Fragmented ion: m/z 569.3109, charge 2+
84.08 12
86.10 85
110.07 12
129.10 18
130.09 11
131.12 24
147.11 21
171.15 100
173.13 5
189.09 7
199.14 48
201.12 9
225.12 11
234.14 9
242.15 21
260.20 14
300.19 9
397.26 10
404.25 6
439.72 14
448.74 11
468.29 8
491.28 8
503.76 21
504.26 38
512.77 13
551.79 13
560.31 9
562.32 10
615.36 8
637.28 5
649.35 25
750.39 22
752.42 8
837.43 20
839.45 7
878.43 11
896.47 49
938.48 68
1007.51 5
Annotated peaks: imm(K-NH3) (84.08), imm(L/I) (86.10), imm(H) (110.07), y1-H2O (129.10), y1-NH3 (130.09), y1 (147.11), b2-NH3 (225.12), b2 (242.15), y2 (260.20), y3 (397.26), b8²⁺ (439.72), y8²⁺ (448.74), y4 (468.29), y9-H2O²⁺ (503.76), y9-NH3²⁺ (504.26), y9²⁺ (512.77), precursor-H2O²⁺ (560.31), y5 (615.36), y6 (752.42), y7 (839.45), b8 (878.43), y8 (896.47), y9-NH3 (1007.51)
Top candidate: IQGSHFAHLK
Confidence: very high, 99%
Could also be: n/a
Modifications: none | Chemical formula: C52H80N16O13 | Theoretical neutral mass: 1136.6091 Da | Share of listed intensity explained: 52% | Bond coverage: 9 of 9 | From protein: Crotonyl-CoA carboxylase/reductase (ccrA, A0A3G8MAN5) | Residues: 340-349 | Precursor neutral mass: 1136.607 Da

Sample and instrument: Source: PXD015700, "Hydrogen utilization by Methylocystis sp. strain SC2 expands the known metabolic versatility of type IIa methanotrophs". The sample analysed here came from Methylocystis hydrogenophila. The sample: strain: SC2; material: cells. Digestion protease: trypsin. The measurements were made on Q Exactive.